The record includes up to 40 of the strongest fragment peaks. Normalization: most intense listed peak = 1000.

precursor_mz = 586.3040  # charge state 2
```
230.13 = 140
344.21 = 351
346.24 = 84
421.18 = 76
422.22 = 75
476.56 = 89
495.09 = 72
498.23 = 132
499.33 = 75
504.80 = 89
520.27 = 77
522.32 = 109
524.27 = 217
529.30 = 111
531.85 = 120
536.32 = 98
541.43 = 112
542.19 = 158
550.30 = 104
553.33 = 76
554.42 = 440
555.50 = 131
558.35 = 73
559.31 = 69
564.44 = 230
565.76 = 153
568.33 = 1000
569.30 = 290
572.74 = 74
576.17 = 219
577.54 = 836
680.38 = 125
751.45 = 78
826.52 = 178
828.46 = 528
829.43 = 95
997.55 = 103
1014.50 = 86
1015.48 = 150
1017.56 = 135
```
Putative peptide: [TMT6plex]-NPGAQENGR
Certainty: 99%
Modifications: a TMT 6/10/11-plex tag on the N-terminus
Calculated monoisotopic mass: 1170.5944 Da
Precursor error: -0.8 ppm
Share of listed intensity explained: 33%
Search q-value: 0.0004
Source protein: Trafficking kinesin-binding protein 2 (TRAK2, O60296)
Position in protein: 849-857
Organism: Homo sapiens
Measured neutral mass: 1170.593 Da
Fragment matches:
```
230.13 = 140 ?
344.21 = 351 b1
346.24 = 84 y3
421.18 = 76 ?
422.22 = 75 ?
476.56 = 89 ?
495.09 = 72 ?
498.23 = 132 b3
499.33 = 75 ?
504.80 = 89 ?
520.27 = 77 ?
522.32 = 109 ?
524.27 = 217 ?
529.30 = 111 ?
531.85 = 120 ?
536.32 = 98 ?
541.43 = 112 ?
542.19 = 158 ?
550.30 = 104 ?
553.33 = 76 ?
554.42 = 440 ?
555.50 = 131 ?
558.35 = 73 ?
559.31 = 69 ?
564.44 = 230 ?
565.76 = 153 ?
568.33 = 1000 ?
569.30 = 290 ?
572.74 = 74 ?
576.17 = 219 ?
577.54 = 836 prec-H2O²⁺
680.38 = 125 b5-NH3
751.45 = 78 ?
826.52 = 178 b6
828.46 = 528 y8
829.43 = 95 y8+i
997.55 = 103 b8
1014.50 = 86 ?
1015.48 = 150 ?
1017.56 = 135 ?
```

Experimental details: Species: Homo sapiens. Recorded for this sample: fraction: 5. Digestion: trypsin. The mass spectrometer used was Orbitrap Fusion Lumos, with CID as the fragmentation method. Fragment masses are of low resolution, good to about 0.5 m/z.